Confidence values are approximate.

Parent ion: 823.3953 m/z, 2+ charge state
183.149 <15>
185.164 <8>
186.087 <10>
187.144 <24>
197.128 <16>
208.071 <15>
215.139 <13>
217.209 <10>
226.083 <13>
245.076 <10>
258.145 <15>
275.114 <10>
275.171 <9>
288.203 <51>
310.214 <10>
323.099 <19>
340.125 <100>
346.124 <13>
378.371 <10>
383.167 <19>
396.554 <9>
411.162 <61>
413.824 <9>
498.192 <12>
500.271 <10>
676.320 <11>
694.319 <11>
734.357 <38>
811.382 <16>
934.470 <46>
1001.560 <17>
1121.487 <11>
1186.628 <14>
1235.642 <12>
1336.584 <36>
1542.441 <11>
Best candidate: [Gln->pyro-Glu]-QNNASTISITDELEK
Match probability: 90%
Mods: cyclisation to pyroglutamate on the N-terminus | Theoretical neutral mass: 1644.7843 Da | Error: -5.0 ppm | Explained intensity: 64% | Bond coverage: 6 of 14 | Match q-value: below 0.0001 | Protein: SHOCT domain-containing protein (CT1579, Q8KC47) | Neutral mass: 1644.776 Da | Order not fixed by the main ion series: Q1-N2, T6-I7, S8-I9, T10-K15
Interpreted peaks: 186.087 is int(NA); 187.144 is int(TI-CO); 197.128 is int(TI-H2O); 208.071 is b2-H2O+; 215.139 is int(TI); 226.083 is b2+; 245.076 is int(DE); 258.145 is y2-H2O+; 323.099 is b3-NH3+; 340.125 is b3+; 346.124 is int(TDE); 383.167 is a4+; 411.162 is b4+; 498.192 is b5+; 500.271 is y4-H2O+; 694.319 is b7-H2O+; 734.357 is y6+; 934.470 is y8+; 1235.642 is y11+

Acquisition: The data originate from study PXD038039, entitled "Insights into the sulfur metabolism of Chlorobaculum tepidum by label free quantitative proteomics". Sample organism: Chlorobaculum tepidum TLS. Digestion protease: trypsin. Fragmentation was carried out by HCD.